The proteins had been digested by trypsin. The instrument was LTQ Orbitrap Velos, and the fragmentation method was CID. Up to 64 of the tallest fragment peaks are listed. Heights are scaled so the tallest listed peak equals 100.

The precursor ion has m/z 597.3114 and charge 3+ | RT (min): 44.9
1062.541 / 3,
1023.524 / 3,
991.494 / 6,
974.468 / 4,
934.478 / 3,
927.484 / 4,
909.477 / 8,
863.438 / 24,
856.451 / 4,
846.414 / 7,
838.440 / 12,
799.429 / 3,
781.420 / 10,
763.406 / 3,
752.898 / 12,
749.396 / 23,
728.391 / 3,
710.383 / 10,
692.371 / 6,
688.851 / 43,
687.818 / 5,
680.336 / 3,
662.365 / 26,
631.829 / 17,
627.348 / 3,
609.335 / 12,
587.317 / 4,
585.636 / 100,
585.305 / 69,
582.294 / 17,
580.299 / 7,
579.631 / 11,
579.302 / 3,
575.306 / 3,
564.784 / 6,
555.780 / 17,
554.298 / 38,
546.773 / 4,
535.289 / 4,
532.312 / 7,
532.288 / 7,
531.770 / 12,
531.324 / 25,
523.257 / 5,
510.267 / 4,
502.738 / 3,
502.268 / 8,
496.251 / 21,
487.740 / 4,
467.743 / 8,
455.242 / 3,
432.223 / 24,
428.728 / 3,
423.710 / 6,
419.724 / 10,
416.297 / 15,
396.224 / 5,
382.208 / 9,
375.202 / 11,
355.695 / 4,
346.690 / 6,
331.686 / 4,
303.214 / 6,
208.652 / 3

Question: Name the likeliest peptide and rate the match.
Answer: EGVKNVTAGANSMDIKR
Probability correct: 99%
Competing matches: none

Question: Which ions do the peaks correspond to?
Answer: y3++ (208.652), y2 (303.214), y5++ (331.686), b7-H2O++ (355.695), y6++ (375.202), b4-H2O (396.224), y3 (416.297), b9-H2O++ (419.724), y7-NH3++ (423.710), b9++ (428.728), y7++ (432.223), b10-H2O++ (455.242), y8++ (467.743), y9-NH3++ (487.740), y9++ (496.251), y14+++ (502.268), b5-H2O (510.267), y10-NH3++ (523.257), y4 (531.324), y10++ (531.770), y15+++ (535.289), y16+++ (554.298), b12-H2O++ (555.780), b12++ (564.784), y11++ (582.294), b6-H2O (609.335), b6 (627.348), y12++ (631.829), y5 (662.365), y13-NH3++ (680.336), b14++ (687.818), y13++ (688.851), b7-H2O (710.383), b7 (728.391), y6 (749.396), y14++ (752.898), b8-H2O (781.420), b8 (799.429), b9-H2O (838.440), y7-NH3 (846.414), b9 (856.451), y7 (863.438), b10-H2O (909.477), b10 (927.484), y8 (934.478), y9-NH3 (974.468), y9 (991.494), b11-H2O (1023.524), y10 (1062.541)